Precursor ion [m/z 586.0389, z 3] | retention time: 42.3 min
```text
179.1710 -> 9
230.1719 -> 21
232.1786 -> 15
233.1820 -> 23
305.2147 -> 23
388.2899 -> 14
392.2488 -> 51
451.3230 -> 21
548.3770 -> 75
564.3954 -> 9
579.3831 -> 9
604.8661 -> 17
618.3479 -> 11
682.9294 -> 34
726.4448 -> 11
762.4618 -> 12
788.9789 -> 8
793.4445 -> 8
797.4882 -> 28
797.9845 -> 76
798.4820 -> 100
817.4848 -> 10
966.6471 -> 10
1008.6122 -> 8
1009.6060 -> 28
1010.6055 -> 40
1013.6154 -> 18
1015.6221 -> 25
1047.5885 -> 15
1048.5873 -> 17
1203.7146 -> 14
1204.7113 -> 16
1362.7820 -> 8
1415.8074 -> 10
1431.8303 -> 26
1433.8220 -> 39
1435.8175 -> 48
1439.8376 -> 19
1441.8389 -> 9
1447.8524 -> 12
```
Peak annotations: y(2) 548.38 | b(1) 392.25 | y(7)(2+) 682.93 | cleaved tag 305.21 | y(1) 451.32 | b(6)(2+) 604.87 | b(3) 618.35 | internal PEGTK(tmtpro) 817.48
Proposed sequence: (tmtpro)-SPEGTK(tmtpro)PK(tmtpro) (very likely)
Elemental formula: C60[13C]21H137N13[15N]6O22; Precursor mass error: +13.5 ppm; Explained intensity: 26%; Cleavages seen: 4 of 7; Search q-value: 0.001; From protein: Collagen alpha-1(XII) chain (Col12a1, Q60847); Precursor neutral mass: 1755.095 Da; Order taken from the database: P2-E3, G4-K6

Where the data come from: The sample analysed here came from Mus musculus. The peptides result from digestion with trypsin. Instrument: Orbitrap Exploris 480; fragmentation: HCD.